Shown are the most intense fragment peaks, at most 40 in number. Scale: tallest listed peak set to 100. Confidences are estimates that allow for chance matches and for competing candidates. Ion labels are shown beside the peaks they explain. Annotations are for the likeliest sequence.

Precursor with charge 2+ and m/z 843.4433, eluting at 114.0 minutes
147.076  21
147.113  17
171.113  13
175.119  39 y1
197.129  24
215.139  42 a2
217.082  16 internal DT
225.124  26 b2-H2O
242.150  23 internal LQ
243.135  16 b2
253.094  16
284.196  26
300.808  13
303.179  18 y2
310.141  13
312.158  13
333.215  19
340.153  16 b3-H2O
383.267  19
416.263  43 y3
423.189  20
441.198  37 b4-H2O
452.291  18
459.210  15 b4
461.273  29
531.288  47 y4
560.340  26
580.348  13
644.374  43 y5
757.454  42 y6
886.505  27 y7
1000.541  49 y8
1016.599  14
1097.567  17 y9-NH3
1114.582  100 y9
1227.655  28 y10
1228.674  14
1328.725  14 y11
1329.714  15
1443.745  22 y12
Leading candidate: ELDTLNNEIIDLQR - secure
Modified residues: none | Chemical formula: C71H120N20O27 | Calculated mass: 1684.8632 Da | Error: +5.3 ppm | Matched intensity: 66% | Backbone bonds with an ion: 12 of 13 | Precursor neutral mass: 1684.872 Da

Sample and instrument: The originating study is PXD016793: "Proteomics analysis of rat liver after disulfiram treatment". Biological source: Rattus norvegicus. The sample: strain: Sprague-Dawley; material: liver; treatment: none (standard diet alone); dose: 0 mg/kg body weight; medium: standard diet; time: 12 weeks. Protein cleavage by trypsin. Spectra from Q Exactive, fragmentation method HCD.